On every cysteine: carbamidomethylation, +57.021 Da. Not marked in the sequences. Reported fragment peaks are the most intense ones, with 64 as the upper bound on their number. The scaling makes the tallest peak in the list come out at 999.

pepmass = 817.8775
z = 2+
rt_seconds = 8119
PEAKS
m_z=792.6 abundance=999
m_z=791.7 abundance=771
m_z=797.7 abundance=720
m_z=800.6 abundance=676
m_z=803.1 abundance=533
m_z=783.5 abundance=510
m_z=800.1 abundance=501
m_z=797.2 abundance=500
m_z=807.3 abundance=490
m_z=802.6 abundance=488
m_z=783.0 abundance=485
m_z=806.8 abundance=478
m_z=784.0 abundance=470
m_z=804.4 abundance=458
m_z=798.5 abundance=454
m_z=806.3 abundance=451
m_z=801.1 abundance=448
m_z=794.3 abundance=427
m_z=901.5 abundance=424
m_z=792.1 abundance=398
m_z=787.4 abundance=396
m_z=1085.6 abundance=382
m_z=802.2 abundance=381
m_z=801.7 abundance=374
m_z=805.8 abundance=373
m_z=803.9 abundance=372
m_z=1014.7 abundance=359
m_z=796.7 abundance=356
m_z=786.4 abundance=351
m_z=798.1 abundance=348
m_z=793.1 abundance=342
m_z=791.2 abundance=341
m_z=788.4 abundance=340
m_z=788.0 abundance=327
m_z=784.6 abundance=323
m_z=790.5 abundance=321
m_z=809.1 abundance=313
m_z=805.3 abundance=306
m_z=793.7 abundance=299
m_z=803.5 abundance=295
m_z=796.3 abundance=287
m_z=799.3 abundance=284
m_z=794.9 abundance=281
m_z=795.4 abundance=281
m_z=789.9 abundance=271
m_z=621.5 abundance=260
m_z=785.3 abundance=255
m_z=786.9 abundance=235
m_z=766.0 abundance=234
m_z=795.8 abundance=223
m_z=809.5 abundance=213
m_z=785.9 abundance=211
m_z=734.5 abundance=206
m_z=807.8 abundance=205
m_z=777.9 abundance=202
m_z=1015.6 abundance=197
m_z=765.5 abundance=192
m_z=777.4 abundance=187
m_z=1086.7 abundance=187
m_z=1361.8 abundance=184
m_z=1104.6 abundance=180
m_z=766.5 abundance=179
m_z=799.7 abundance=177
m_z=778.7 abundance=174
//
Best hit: LCYIALDFD(+14.02)SEM(+15.99)K (speculative, 20%) / LCYIALDFDSE(+14.02)M(+15.99)K (speculative, 15%)
Positional isomers that this scan does not fully resolve.
Observed mass: 1633.740 Da
Fragment ions (first sequence): 621.5 [b(5)+], 734.5 [b(6)+], 786.4 [y(6)+], 809.1 [prec-H2O++], 901.5 [y(7)+], 1014.7 [y(8)+], 1015.6 [y(8)+ M+1], 1085.6 [y(9)+], 1086.7 [y(9)+ M+1], 1361.8 [y(11)+]

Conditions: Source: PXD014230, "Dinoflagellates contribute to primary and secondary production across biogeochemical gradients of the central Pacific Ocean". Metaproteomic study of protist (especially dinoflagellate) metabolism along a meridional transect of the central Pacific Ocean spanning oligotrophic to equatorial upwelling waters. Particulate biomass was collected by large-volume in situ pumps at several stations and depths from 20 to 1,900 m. Filters extracted with SDS detergent method; 2 µg peptides injected on Dionex RSLCnano with online 2D active modulation, Orbitrap Fusion, MS1 380-1580 m/z at 240K resolution, data-dependent MS2. Sample details: organism: marine plankton community; material: particulate biomass on filter; setting: 200 m depth; station: 5. The proteins underwent trypsin digestion. The peptides were measured on Orbitrap Fusion. Fragment masses are of low resolution, good to about 0.5 m/z.